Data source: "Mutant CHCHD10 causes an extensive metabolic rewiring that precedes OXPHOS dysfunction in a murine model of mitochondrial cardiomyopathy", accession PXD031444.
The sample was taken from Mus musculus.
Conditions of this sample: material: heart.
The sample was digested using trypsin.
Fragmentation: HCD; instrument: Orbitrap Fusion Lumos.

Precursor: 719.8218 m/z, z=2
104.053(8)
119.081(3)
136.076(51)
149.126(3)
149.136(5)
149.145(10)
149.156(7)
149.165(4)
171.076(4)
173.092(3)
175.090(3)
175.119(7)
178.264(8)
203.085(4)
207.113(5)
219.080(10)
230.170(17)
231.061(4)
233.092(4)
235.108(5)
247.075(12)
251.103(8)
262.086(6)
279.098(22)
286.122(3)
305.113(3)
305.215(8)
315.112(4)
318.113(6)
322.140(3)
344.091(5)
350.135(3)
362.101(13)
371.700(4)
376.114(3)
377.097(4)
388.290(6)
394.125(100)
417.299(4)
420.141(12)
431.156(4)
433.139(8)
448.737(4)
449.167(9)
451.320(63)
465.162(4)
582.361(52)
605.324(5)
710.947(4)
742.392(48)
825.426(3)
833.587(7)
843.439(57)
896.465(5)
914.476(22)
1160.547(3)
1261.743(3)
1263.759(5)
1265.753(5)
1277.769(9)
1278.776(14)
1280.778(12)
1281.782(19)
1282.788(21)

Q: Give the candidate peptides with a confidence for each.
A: YDDMATC(cam)MK(tmtpro)
Match probability: 99%

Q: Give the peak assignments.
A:
| m/z | ion |
|---|---|
| 104.053 | Imm-M |
| 136.076 | Imm-Y |
| 173.092 | AT internal |
| 175.090 | MA-CO internal |
| 203.085 | MA internal |
| 219.080 | DM-CO internal |
| 231.061 | DD internal |
| 247.075 | DM internal |
| 251.103 | a2 |
| 262.086 | TC(cam) internal |
| 279.098 | b2 |
| 305.215 | intact tag |
| 318.113 | DMA internal |
| 362.101 | DDM internal |
| 376.114 | b3-H2O |
| 394.125 | b3 |
| 433.139 | DDMA internal |
| 448.737 | y5-H2O 2+ |
| 451.320 | y1 |
| 582.361 | y2 |
| 742.392 | y3 |
| 825.426 | y4-H2O |
| 843.439 | y4 |
| 896.465 | y5-H2O |
| 914.476 | y5 |
| 1160.547 | y7 |